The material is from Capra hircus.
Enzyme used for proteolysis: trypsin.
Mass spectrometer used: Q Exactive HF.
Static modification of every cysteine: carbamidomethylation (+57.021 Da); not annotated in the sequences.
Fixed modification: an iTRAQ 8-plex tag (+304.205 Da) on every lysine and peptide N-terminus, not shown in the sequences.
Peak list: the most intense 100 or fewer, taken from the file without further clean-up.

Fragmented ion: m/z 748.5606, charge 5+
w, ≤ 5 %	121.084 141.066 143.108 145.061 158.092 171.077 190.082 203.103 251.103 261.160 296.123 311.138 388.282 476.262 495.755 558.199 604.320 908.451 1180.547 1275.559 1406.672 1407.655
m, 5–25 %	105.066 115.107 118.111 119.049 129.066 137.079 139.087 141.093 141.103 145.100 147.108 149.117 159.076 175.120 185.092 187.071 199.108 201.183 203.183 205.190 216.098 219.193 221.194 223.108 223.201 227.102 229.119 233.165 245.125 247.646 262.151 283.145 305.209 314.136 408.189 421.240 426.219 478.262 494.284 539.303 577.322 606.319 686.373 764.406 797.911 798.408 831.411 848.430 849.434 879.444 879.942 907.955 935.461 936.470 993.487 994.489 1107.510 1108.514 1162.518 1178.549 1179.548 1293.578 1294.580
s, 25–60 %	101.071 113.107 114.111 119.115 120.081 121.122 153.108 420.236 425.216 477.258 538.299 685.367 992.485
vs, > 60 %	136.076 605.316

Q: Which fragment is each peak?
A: y1 +R (175.120), y2 +S (262.151), y3 +Y (425.216), y4 +L (538.299), y5 +F (685.367), y6 +Y (848.430), y7 +S (935.461), y8 +G (992.485), y9 +D (1107.510), y10 +A (1178.549), y11 +D (1293.578), b1 +N[Deamidated] (420.236), b2 +G (477.258), b3 +Q (605.316), b5 +PE (831.411), b8 +SED (1162.518), b9(2+) +K (797.911), b10(2+) +Y (879.444), b11(2+) +G (907.955), y1-NH3 (158.092), y2-NH3 (245.125), y3-NH3 (408.189), y11-H2O (1275.559), a3 (577.322), int. GT-H2O (141.066), int. GS (145.061), int. GT (159.076), int. TT-H2O (185.092), int. DA (187.071), int. PE-CO (199.108), int. TT (203.103), int. SQ (216.098), int. SY-CO (223.108), int. PE (227.102), int. LD (229.119), int. FL-CO (233.165), int. SY (251.103), int. FL (261.160), int. YF-CO (283.145), int. PES-H2O (296.123), int. YF (311.138), int. PES (314.136), int. SEDK (764.406), immonium Q (101.071), immonium Y (136.076), reporter (113.107), reporter (114.111), reporter (115.107), reporter (118.111), reporter (119.115), reporter (121.122), immonium Y M+1 (137.079), b1 M+1 (421.240), y3 M+1 (426.219), b2 M+1 (478.262), y4 M+1 (539.303), b3 M+1 (606.319), y5 M+1 (686.373), b9(2+) M+1 (798.408), y6 M+1 (849.434), b10(2+) M+1 (879.942), b11(2+) M+1 (908.451), y7 M+1 (936.470), y8 M+1 (993.487), y8 M+2 (994.489), y9 M+1 (1108.514), y10 M+1 (1179.548), y10 M+2 (1180.547), y11 M+1 (1294.580)

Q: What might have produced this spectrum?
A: N[Deamidated]GQPESEDKYGTTTSQLDADGSYFLYSR (99%)